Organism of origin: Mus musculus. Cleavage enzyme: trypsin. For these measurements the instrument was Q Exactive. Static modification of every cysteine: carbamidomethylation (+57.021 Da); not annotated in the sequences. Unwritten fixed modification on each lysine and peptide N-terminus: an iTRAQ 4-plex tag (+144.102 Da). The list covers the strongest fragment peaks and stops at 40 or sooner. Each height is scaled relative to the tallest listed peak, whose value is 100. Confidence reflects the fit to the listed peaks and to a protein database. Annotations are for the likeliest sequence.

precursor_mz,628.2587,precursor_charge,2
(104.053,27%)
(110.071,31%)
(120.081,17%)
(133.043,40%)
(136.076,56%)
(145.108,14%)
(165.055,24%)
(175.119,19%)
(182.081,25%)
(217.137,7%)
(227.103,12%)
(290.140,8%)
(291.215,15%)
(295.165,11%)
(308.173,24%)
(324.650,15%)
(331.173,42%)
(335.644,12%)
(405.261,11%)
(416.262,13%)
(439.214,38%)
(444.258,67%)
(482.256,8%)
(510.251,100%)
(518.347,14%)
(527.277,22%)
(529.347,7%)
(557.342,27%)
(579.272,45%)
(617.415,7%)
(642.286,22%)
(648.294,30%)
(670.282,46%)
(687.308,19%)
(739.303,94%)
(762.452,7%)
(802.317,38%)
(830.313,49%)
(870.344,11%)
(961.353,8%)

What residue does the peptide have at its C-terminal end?
Y = tyrosine.

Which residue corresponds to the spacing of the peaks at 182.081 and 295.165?
That is a gap of 113.084, so it matches leucine or isoleucine (L/I) (residue mass 113.084).

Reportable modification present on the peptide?
No modifications to list.

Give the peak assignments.
mz,ion
182.081,y(1)
295.165,y(2)
308.173,b(1)
439.214,b(2)
510.251,b(3)
670.282,b(4)
830.313,b(5)
961.353,b(6)
482.256,a(3)
642.286,a(4)
802.317,a(5)
104.053,imm. M
133.043,imm. C(cam)
136.076,imm. Y
145.108,intact tag

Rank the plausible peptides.
YMACCMLY (0.99)

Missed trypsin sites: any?
Missed cleavages: none.

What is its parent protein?
Tubulin alpha-8 chain (Tuba8, Q9JJZ2), residues 312 to 319 (not unique: other genes encoding it, 2).

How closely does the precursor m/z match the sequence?
Expected m/z 628.2586; deviation +0.1 ppm.